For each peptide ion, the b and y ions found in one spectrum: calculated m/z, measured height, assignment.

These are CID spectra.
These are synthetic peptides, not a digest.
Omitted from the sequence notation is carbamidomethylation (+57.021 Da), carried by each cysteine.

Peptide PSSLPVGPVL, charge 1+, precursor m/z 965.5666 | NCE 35
mz=834.472 | int=27 | id=b(9)
mz=781.482 | int=1 | id=y(8)
mz=694.450 | int=6 | id=y(7)
mz=638.351 | int=9 | id=b(7)
mz=581.329 | int=100 | id=b(6)
mz=482.261 | int=2 | id=b(5)
mz=385.245 | int=8 | id=y(4)
mz=328.223 | int=2 | id=y(3)

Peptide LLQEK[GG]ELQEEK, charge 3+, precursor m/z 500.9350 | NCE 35
mz=855.457 | int=7 | id=b(6)
mz=775.383 | int=17 | id=y(6)
mz=726.414 | int=4 | id=b(5)
mz=694.357 | int=50 | id=y(10)^2
mz=677.846 | int=7 | id=b(10)^2
mz=646.341 | int=29 | id=y(5)
mz=637.815 | int=100 | id=y(9)^2
mz=613.325 | int=10 | id=b(9)^2
mz=573.786 | int=17 | id=y(8)^2
mz=548.803 | int=16 | id=b(8)^2
mz=533.257 | int=39 | id=y(4)
mz=509.264 | int=11 | id=y(7)^2
mz=484.774 | int=48 | id=b(7)^2
mz=484.277 | int=33 | id=b(4)
mz=428.232 | int=18 | id=b(6)^2
mz=405.198 | int=14 | id=y(3)
mz=388.195 | int=10 | id=y(6)^2
mz=363.711 | int=3 | id=b(5)^2
mz=355.234 | int=12 | id=b(3)
mz=323.674 | int=10 | id=y(5)^2
mz=276.155 | int=8 | id=y(2)
mz=227.175 | int=34 | id=b(2)
mz=147.113 | int=2 | id=y(1)

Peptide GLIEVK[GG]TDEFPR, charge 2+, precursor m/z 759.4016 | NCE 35
mz=1347.690 | int=2 | id=y(10)
mz=1343.684 | int=3 | id=b(11)
mz=1246.631 | int=39 | id=b(10)
mz=1234.606 | int=30 | id=y(9)
mz=1105.564 | int=47 | id=y(8)
mz=1099.563 | int=26 | id=b(9)
mz=1006.495 | int=100 | id=y(7)
mz=970.520 | int=17 | id=b(8)
mz=855.493 | int=12 | id=b(7)
mz=764.357 | int=62 | id=y(6)
mz=730.891 | int=4 | id=y(11)^2
mz=674.349 | int=53 | id=y(10)^2
mz=663.310 | int=35 | id=y(5)
mz=623.819 | int=1 | id=b(10)^2
mz=617.807 | int=20 | id=y(9)^2
mz=553.285 | int=25 | id=y(8)^2
mz=548.283 | int=46 | id=y(4)
mz=512.308 | int=19 | id=b(5)
mz=503.751 | int=10 | id=y(7)^2
mz=485.764 | int=2 | id=b(8)^2
mz=419.240 | int=47 | id=y(3)
mz=413.239 | int=17 | id=b(4)
mz=284.197 | int=7 | id=b(3)
mz=272.172 | int=27 | id=y(2)

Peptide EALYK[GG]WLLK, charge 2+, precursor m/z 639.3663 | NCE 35
mz=1131.620 | int=33 | id=b(8)
mz=1077.646 | int=13 | id=y(7)
mz=1018.536 | int=20 | id=b(7)
mz=964.561 | int=55 | id=y(6)
mz=905.452 | int=7 | id=b(6)
mz=801.498 | int=90 | id=y(5)
mz=719.372 | int=16 | id=b(5)
mz=574.845 | int=13 | id=y(8)^2
mz=559.360 | int=86 | id=y(4)
mz=539.326 | int=100 | id=y(7)^2
mz=482.784 | int=55 | id=y(6)^2
mz=477.234 | int=5 | id=b(4)
mz=373.281 | int=18 | id=y(3)
mz=314.171 | int=11 | id=b(3)
mz=260.197 | int=27 | id=y(2)
mz=201.087 | int=8 | id=b(2)

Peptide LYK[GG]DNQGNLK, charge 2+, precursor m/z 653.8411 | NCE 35
mz=1160.569 | int=11 | id=b(9)
mz=1047.485 | int=5 | id=b(8)
mz=1030.528 | int=34 | id=y(8)
mz=933.442 | int=2 | id=b(7)
mz=876.421 | int=8 | id=b(6)
mz=788.390 | int=66 | id=y(7)
mz=748.362 | int=16 | id=b(5)
mz=673.363 | int=24 | id=y(6)
mz=634.320 | int=9 | id=b(4)
mz=597.299 | int=50 | id=y(9)^2
mz=580.788 | int=5 | id=b(9)^2
mz=559.320 | int=10 | id=y(5)
mz=524.246 | int=49 | id=b(8)^2
mz=519.293 | int=47 | id=b(3)
mz=515.767 | int=100 | id=y(8)^2
mz=438.714 | int=8 | id=b(6)^2
mz=431.261 | int=15 | id=y(4)
mz=394.698 | int=5 | id=y(7)^2
mz=374.240 | int=3 | id=y(3)
mz=280.164 | int=1 | id=y(5)^2
mz=277.155 | int=5 | id=b(2)
mz=260.197 | int=4 | id=y(2)

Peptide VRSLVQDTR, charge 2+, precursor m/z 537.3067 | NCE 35
mz=818.437 | int=4 | id=y(7)
mz=798.447 | int=100 | id=b(7)
mz=683.420 | int=2 | id=b(6)
mz=519.252 | int=5 | id=y(4)
mz=276.167 | int=84 | id=y(2)
mz=175.119 | int=2 | id=y(1)

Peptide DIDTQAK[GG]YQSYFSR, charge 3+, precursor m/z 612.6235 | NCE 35
mz=1049.490 | int=3 | id=b(8)
mz=950.437 | int=8 | id=y(7)
mz=886.427 | int=15 | id=b(7)
mz=831.376 | int=1 | id=b(13)^2
mz=804.376 | int=100 | id=y(12)^2
mz=787.373 | int=13 | id=y(6)
mz=746.863 | int=16 | id=y(11)^2
mz=714.326 | int=3 | id=b(11)^2
mz=696.339 | int=10 | id=y(10)^2
mz=659.315 | int=41 | id=y(5)
mz=644.289 | int=9 | id=b(6)
mz=632.794 | int=15 | id=b(10)^2
mz=632.309 | int=14 | id=y(9)^2
mz=596.791 | int=14 | id=y(8)^2
mz=589.278 | int=17 | id=b(9)^2
mz=573.251 | int=10 | id=b(5)
mz=572.283 | int=21 | id=y(4)
mz=525.249 | int=7 | id=b(8)^2
mz=475.722 | int=27 | id=y(7)^2
mz=445.193 | int=5 | id=b(4)
mz=443.717 | int=3 | id=b(7)^2
mz=409.219 | int=14 | id=y(3)
mz=394.190 | int=5 | id=y(6)^2
mz=344.145 | int=5 | id=b(3)
mz=330.161 | int=1 | id=y(5)^2
mz=262.151 | int=3 | id=y(2)
mz=229.118 | int=11 | id=b(2)

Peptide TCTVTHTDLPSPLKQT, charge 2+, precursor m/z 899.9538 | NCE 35
mz=1551.784 | int=15 | id=b(14)
mz=1537.822 | int=6 | id=y(14)
mz=1436.774 | int=6 | id=y(13)
mz=1423.689 | int=28 | id=b(13)
mz=1337.706 | int=28 | id=y(12)
mz=1236.658 | int=25 | id=y(11)
mz=1213.552 | int=35 | id=b(11)
mz=1126.520 | int=6 | id=b(10)
mz=1099.599 | int=25 | id=y(10)
mz=1029.467 | int=79 | id=b(9)
mz=998.552 | int=8 | id=y(9)
mz=916.383 | int=50 | id=b(8)
mz=883.525 | int=46 | id=y(8)
mz=849.430 | int=9 | id=y(15)^2
mz=840.425 | int=100 | id=b(15)^2
mz=801.356 | int=10 | id=b(7)
mz=776.395 | int=5 | id=b(14)^2
mz=770.441 | int=43 | id=y(7)
mz=769.415 | int=15 | id=y(14)^2
mz=718.891 | int=4 | id=y(13)^2
mz=712.348 | int=4 | id=b(13)^2
mz=700.308 | int=8 | id=b(6)
mz=673.388 | int=4 | id=y(6)
mz=669.357 | int=4 | id=y(12)^2
mz=655.806 | int=7 | id=b(12)^2
mz=618.833 | int=2 | id=y(11)^2
mz=607.280 | int=1 | id=b(11)^2
mz=586.356 | int=22 | id=y(5)
mz=563.763 | int=2 | id=b(10)^2
mz=563.249 | int=2 | id=b(5)
mz=550.303 | int=1 | id=y(10)^2
mz=376.219 | int=9 | id=y(3)
mz=363.133 | int=3 | id=b(3)
mz=262.086 | int=1 | id=b(2)

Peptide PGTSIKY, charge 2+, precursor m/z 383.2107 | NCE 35
mz=668.361 | int=56 | id=y(6)
mz=611.340 | int=41 | id=y(5)
mz=584.340 | int=98 | id=b(6)
mz=510.292 | int=24 | id=y(4)
mz=456.245 | int=57 | id=b(5)
mz=423.260 | int=9 | id=y(3)
mz=343.161 | int=16 | id=b(4)
mz=310.176 | int=34 | id=y(2)
mz=306.174 | int=2 | id=y(5)^2
mz=292.674 | int=14 | id=b(6)^2
mz=256.129 | int=21 | id=b(3)
mz=182.081 | int=100 | id=y(1)
mz=155.081 | int=24 | id=b(2)

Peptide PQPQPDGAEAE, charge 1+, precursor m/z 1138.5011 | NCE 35
mz=991.448 | int=11 | id=b(10)
mz=920.411 | int=11 | id=b(9)
mz=913.390 | int=100 | id=y(9)
mz=791.368 | int=4 | id=b(8)
mz=720.331 | int=1 | id=b(7)
mz=688.278 | int=39 | id=y(7)
mz=663.310 | int=8 | id=b(6)
mz=451.230 | int=2 | id=b(4)

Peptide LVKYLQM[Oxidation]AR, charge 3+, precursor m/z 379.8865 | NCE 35
mz=797.397 | int=2 | id=y(6)
mz=521.250 | int=2 | id=y(4)
mz=512.784 | int=20 | id=y(8)^2
mz=504.318 | int=2 | id=b(4)
mz=463.250 | int=100 | id=y(7)^2
mz=393.191 | int=5 | id=y(3)
mz=246.156 | int=2 | id=y(2)
mz=213.160 | int=7 | id=b(2)

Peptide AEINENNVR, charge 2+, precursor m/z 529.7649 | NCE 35
mz=884.411 | int=5 | id=b(8)
mz=858.443 | int=43 | id=y(7)
mz=785.342 | int=3 | id=b(7)
mz=745.359 | int=69 | id=y(6)
mz=671.299 | int=8 | id=b(6)
mz=631.316 | int=24 | id=y(5)
mz=557.257 | int=10 | id=b(5)
mz=502.273 | int=35 | id=y(4)
mz=494.246 | int=4 | id=y(8)^2
mz=429.725 | int=100 | id=y(7)^2
mz=428.214 | int=8 | id=b(4)
mz=388.230 | int=18 | id=y(3)
mz=373.183 | int=2 | id=y(6)^2
mz=314.171 | int=13 | id=b(3)
mz=274.187 | int=11 | id=y(2)
mz=201.087 | int=30 | id=b(2)
mz=175.119 | int=7 | id=y(1)

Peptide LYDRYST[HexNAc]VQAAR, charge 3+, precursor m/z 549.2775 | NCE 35
mz=1102.505 | int=3 | id=b(7)
mz=848.447 | int=2 | id=y(6)
mz=798.378 | int=4 | id=b(6)
mz=766.871 | int=3 | id=y(11)^2
mz=736.357 | int=2 | id=b(11)^2
mz=711.346 | int=6 | id=b(5)
mz=700.838 | int=11 | id=b(10)^2
mz=685.339 | int=100 | id=y(10)^2
mz=665.320 | int=30 | id=b(9)^2
mz=627.826 | int=5 | id=y(9)^2
mz=601.290 | int=16 | id=b(8)^2
mz=544.320 | int=10 | id=y(5)
mz=468.243 | int=7 | id=y(7)^2
mz=445.252 | int=76 | id=y(4)
mz=424.727 | int=14 | id=y(6)^2
mz=399.693 | int=6 | id=b(6)^2
mz=392.182 | int=5 | id=b(3)
mz=317.193 | int=23 | id=y(3)
mz=277.155 | int=12 | id=b(2)
mz=274.645 | int=3 | id=b(4)^2
mz=272.664 | int=8 | id=y(5)^2
mz=246.156 | int=10 | id=y(2)
mz=223.130 | int=7 | id=y(4)^2
mz=175.119 | int=2 | id=y(1)